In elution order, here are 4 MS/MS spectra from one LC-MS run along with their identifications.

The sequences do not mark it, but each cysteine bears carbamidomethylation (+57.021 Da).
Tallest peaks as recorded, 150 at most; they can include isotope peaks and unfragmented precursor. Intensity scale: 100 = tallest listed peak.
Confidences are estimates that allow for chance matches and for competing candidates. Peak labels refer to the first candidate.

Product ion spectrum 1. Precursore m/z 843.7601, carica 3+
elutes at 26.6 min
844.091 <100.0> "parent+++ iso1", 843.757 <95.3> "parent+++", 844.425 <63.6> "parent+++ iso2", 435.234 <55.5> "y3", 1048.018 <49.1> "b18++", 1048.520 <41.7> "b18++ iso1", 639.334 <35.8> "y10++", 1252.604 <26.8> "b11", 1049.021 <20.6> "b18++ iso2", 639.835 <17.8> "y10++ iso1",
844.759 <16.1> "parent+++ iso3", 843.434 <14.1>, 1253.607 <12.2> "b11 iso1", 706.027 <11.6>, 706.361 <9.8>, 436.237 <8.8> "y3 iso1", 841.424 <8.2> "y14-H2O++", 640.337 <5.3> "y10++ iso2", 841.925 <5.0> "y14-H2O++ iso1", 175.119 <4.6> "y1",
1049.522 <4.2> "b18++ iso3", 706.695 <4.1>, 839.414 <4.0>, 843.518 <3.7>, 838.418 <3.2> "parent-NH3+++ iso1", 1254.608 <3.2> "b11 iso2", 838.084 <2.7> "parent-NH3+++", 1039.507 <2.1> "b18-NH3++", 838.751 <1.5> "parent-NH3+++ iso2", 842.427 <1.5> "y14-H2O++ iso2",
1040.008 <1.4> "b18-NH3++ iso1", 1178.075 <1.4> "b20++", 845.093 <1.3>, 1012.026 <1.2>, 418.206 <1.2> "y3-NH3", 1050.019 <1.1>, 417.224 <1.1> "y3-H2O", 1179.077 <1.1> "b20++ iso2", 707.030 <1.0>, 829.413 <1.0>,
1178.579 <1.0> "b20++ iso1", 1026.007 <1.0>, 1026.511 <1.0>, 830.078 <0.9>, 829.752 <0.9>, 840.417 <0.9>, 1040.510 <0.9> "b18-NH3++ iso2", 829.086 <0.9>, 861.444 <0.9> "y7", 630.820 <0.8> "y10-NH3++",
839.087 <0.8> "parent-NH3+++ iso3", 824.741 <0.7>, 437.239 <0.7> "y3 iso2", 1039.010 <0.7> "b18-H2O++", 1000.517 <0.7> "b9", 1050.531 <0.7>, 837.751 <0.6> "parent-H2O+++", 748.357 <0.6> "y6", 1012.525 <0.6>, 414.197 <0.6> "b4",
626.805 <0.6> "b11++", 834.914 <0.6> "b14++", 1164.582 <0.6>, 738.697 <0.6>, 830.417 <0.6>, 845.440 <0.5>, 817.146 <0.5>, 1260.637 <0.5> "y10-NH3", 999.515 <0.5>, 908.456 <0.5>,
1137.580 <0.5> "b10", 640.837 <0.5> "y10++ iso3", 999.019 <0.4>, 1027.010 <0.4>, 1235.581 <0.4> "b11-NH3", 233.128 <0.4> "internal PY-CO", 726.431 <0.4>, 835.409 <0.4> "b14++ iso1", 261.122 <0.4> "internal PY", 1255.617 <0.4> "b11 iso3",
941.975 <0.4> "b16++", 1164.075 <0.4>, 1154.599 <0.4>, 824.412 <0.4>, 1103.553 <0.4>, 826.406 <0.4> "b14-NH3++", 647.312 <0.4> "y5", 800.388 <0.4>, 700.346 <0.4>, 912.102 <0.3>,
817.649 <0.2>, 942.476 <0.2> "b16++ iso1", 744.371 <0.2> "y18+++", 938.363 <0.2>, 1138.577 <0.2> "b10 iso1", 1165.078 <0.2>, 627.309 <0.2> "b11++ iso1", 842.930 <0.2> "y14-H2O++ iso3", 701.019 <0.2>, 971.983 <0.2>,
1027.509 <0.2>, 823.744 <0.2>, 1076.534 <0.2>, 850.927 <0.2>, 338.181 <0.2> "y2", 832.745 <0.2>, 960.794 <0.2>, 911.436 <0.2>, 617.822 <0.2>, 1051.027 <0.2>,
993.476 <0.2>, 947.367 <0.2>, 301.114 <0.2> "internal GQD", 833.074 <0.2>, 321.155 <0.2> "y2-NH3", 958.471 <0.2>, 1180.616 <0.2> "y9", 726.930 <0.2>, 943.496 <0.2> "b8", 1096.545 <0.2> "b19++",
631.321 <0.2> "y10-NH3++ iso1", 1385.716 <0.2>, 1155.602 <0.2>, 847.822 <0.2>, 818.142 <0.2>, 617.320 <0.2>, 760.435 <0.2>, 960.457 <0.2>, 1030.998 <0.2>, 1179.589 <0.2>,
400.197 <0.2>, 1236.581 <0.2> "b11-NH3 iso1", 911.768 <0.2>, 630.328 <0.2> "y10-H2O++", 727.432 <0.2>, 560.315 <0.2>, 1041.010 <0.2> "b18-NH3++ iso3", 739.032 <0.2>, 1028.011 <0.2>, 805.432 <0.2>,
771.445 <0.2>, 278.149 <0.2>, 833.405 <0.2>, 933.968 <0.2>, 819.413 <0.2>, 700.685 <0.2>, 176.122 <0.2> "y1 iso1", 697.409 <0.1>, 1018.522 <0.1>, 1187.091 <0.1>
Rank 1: LGQDPYRLGHDPYRLTPDPYR (fairly high, 90%)
Molecular formula: C114H169N33O33
Theoretical neutral mass: 2528.2561 Da
Precursor mass error: +1.0 ppm
Intensity explained: 89%
From protein: Protein SON (SON, P18583)
Measured neutral mass: 2528.258 Da

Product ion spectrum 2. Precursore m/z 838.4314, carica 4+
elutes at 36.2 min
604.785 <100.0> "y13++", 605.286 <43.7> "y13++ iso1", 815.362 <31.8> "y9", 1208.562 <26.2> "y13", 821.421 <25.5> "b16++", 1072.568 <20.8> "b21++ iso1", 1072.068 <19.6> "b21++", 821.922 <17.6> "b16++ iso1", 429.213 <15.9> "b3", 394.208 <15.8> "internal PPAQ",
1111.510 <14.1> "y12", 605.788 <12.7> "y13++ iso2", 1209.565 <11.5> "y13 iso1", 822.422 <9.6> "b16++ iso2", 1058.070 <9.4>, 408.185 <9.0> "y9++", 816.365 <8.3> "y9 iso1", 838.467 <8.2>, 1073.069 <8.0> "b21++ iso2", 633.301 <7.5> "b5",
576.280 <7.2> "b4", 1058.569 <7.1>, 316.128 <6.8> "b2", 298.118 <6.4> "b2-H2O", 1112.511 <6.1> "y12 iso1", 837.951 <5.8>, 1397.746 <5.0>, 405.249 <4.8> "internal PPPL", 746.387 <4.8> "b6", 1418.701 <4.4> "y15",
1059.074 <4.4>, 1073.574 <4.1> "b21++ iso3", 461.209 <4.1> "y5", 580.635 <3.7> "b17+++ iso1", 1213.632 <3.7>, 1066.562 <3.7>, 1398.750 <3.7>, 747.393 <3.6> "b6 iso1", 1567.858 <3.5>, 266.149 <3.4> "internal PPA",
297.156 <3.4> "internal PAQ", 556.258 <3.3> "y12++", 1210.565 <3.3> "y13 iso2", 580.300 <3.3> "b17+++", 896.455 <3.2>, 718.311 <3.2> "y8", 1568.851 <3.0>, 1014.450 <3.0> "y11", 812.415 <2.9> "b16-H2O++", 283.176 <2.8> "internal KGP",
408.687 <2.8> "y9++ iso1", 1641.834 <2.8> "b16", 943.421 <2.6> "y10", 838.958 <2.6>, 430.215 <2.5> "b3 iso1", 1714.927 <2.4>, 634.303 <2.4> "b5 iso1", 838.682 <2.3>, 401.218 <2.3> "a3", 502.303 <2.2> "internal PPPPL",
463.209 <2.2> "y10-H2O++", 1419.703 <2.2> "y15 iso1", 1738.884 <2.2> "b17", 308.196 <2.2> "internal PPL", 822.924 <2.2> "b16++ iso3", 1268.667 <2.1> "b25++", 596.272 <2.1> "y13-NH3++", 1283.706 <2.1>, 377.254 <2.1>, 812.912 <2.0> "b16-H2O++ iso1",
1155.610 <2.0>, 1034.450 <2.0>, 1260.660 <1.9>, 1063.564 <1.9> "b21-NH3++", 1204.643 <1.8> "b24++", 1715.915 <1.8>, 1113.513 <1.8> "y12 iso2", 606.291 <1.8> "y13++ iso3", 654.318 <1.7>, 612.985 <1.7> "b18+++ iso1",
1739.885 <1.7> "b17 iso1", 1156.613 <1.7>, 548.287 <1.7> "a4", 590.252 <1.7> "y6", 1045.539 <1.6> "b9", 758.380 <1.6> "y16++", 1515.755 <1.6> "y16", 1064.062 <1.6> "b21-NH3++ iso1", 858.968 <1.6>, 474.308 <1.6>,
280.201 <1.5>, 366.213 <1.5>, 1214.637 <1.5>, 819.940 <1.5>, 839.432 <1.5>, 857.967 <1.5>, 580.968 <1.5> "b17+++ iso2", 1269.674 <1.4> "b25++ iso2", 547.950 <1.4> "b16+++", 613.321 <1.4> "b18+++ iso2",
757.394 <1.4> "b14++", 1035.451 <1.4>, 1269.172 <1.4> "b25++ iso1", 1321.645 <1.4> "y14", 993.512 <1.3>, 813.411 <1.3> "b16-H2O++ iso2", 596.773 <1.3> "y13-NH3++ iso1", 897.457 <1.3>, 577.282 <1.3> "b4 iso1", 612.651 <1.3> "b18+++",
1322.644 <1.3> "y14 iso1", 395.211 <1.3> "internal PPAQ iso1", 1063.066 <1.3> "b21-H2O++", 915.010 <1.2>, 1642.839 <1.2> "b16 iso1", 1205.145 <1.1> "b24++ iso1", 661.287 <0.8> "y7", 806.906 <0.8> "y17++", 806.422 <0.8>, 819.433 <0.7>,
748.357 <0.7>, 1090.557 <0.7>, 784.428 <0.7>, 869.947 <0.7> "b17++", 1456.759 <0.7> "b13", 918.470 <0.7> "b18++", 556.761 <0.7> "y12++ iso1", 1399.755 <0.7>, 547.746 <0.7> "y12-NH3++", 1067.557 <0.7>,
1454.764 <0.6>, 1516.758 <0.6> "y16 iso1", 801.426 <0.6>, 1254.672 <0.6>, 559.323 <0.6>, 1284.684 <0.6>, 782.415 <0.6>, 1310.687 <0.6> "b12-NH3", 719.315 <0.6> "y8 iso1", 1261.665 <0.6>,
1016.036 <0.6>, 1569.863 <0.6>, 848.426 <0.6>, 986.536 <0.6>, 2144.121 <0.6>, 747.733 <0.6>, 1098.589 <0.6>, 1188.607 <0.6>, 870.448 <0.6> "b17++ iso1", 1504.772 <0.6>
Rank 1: [Acetyl]-SWLFGINKGPKGEGAGPPPPLPPAQPGAEGGGDR (high, 99%)
Molecular formula: C151H228N42O45
Theoretical neutral mass: 3349.6844 Da
Precursor mass error: +3.6 ppm
Intensity explained: 83%
From protein: ATPase family AAA domain-containing protein 3A (ATAD3A, Q9NVI7)
Measured neutral mass: 3349.696 Da

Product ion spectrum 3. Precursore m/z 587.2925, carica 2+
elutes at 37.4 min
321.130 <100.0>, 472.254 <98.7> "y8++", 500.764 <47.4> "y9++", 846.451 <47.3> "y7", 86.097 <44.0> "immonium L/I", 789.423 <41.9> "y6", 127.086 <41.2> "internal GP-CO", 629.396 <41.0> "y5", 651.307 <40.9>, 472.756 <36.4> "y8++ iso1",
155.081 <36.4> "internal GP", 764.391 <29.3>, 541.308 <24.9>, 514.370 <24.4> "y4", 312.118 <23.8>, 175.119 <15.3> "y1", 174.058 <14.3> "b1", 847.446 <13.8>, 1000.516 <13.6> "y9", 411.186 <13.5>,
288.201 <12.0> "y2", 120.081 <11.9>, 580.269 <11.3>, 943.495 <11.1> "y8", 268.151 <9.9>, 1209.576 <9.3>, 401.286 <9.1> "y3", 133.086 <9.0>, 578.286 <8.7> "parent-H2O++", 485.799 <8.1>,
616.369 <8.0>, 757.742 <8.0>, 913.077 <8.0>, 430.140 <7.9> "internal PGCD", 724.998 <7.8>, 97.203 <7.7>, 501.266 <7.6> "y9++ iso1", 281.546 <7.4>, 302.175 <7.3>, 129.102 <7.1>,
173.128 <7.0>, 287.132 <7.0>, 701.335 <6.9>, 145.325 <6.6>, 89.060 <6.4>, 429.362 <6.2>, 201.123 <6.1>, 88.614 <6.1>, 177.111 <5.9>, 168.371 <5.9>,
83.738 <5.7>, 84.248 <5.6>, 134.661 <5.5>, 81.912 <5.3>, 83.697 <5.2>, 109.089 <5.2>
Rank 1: [Acetyl]-MGPGCDLLLR (high, 99%)
Molecular formula: C49H84N14O15S2
Theoretical neutral mass: 1172.5682 Da
Precursor mass error: +1.9 ppm
Intensity explained: 55%
From protein: Transcription initiation factor TFIID subunit 1 (TAF1, P21675)
Measured neutral mass: 1172.570 Da

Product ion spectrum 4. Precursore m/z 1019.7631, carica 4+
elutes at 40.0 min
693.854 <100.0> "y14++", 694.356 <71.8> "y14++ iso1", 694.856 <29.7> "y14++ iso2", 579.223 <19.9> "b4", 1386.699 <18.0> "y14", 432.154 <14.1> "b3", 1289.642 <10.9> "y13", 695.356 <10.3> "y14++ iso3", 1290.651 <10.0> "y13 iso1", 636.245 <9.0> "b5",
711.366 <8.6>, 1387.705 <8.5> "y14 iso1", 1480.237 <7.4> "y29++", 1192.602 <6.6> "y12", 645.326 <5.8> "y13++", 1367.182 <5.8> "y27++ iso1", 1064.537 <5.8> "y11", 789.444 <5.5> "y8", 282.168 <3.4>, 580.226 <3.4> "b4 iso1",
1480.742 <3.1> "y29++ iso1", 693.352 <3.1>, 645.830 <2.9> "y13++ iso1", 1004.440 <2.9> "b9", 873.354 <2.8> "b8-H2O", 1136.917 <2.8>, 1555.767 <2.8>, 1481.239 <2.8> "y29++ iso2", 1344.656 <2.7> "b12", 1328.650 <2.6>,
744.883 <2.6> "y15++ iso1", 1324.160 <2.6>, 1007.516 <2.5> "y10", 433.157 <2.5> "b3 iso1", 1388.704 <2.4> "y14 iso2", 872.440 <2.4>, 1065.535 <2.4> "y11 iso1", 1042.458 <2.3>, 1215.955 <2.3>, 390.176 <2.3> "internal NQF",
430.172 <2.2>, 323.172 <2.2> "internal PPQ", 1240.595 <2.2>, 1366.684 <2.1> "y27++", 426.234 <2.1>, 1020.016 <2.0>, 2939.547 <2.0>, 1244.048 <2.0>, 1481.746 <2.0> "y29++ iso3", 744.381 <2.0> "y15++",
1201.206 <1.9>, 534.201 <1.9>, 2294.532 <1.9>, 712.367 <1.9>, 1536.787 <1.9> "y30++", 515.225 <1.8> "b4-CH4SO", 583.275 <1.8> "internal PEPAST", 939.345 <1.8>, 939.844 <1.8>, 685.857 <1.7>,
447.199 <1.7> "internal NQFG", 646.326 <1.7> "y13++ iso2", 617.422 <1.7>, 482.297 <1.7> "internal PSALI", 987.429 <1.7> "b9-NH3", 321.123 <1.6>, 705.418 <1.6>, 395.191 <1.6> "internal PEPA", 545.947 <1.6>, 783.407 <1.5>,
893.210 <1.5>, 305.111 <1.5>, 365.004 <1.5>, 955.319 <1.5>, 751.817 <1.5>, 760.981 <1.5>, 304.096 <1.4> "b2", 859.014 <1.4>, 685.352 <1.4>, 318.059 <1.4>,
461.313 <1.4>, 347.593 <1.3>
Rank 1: [Acetyl]-M[Oxidation]NQFGPSALINLSNFSSIKPEPASTPPQGSMANSTAVVK (fairly high, 90%)
Molecular formula: C177H283N47O59S2
Theoretical neutral mass: 4075.0031 Da
Precursor mass error: +5.0 ppm
Intensity explained: 83%
From protein: Transcription initiation factor TFIID subunit 12 (TAF12, Q16514)
Measured neutral mass: 4075.023 Da

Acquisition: Sample organism: Homo sapiens. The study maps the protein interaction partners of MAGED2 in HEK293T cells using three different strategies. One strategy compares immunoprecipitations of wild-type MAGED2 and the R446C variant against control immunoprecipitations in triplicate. Conditions of this sample: strain: HEK293T; material: cells. The protease here was trypsin. The method of fragmentation was HCD.